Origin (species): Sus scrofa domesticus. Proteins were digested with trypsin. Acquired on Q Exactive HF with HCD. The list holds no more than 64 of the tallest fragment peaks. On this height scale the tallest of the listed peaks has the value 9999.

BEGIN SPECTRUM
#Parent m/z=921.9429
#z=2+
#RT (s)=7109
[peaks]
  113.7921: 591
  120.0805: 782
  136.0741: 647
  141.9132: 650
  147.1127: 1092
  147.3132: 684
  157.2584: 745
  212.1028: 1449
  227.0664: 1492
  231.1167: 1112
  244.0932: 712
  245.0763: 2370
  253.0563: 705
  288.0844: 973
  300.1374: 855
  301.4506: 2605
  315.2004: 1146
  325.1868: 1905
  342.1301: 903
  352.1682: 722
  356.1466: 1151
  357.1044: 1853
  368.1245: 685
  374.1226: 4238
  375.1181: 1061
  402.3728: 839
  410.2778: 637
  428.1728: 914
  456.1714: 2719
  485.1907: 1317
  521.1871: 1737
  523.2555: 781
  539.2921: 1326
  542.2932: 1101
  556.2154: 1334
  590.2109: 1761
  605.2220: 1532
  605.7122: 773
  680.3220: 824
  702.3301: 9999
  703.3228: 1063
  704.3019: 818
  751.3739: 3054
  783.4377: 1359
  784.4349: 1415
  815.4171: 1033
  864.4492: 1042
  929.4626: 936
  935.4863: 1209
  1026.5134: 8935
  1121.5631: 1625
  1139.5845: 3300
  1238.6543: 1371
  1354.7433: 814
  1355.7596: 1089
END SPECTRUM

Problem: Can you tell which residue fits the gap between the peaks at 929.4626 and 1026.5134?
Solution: A difference of 97.0508 is observed; it matches proline (P), residue mass 97.0528.

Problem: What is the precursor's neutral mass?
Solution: 1841.871 Da, which is the difference m/z − 1.00728 multiplied by 2.

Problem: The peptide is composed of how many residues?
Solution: Its length is 17 residues.

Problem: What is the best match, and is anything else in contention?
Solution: N[Deamidated]GDSVMVLPNIPEEEAK
Posterior probability: 98%

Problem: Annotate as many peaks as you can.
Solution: 147.1127 y1, 702.3301 y6, 815.4171 y7, 929.4626 y8, 1026.5134 y9, 1139.5845 y10, 1238.6543 y11, 288.0844 b3, 375.1181 b4, 605.2220 b6, 704.3019 b7, 1121.5631 y10-H2O, 357.1044 b4-H2O, 456.1714 b5-H2O, 212.1028 PN internal, 231.1167 VM internal, 325.1868 LPN internal, 356.1466 PEE internal, 485.1907 PEEE internal

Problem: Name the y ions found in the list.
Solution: y1, y6, y7, y8, y9, y10 and y11.

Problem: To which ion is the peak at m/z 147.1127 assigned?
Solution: The signal at m/z 147.1127 corresponds to y1, namely the last residue (K), charge 1+.

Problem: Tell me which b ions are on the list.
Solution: b3, b4, b6 and b7.